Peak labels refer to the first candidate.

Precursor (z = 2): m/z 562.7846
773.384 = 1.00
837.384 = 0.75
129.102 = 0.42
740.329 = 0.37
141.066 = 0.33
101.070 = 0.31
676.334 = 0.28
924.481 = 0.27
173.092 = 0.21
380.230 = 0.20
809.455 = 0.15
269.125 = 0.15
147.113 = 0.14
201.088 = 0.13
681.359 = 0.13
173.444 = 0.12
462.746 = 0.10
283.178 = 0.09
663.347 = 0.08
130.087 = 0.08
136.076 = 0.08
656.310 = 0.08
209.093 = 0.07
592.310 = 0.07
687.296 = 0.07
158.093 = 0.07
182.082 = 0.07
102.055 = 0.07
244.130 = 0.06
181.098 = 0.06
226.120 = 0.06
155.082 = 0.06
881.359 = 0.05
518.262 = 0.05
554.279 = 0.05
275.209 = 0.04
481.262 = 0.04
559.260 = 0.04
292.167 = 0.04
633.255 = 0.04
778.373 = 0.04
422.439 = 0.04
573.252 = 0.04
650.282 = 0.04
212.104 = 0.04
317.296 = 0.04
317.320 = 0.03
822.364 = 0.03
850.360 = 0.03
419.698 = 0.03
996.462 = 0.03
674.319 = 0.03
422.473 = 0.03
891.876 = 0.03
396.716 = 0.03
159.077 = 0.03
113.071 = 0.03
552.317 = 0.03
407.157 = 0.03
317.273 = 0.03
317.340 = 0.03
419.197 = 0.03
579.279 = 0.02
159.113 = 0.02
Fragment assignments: 147.113: y_1, 275.209: y_2, 552.317: y_4, 681.359: y_5, 809.455: y_6, 924.481: y_7, 462.746: y_7^2, 201.088: b_2, 573.252: b_5, 687.296: b_6, 850.360: b_7, 129.102: y_1-18, 130.087: y_1-17, 663.347: y_5-18, 396.716: y_6-17^2, 518.262: y_8-18^2, 173.092: a_2, 822.364: a_7, 407.157: ENY internal, 102.055: imm(E), 136.076: imm(Y)
Proposed sequence: AEDKENYKK
Estimated confidence: 99%
Not ruled out: none close
Modifications: none
Formula: C48H77N13O18
Monoisotopic mass: 1123.5510 Da
Matched intensity: 31%
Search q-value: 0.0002
Observed mass: 1123.555 Da

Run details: Sampled organism(s): Homo sapiens. The samples were not digested with a protease. The instrument used was Orbitrap Fusion.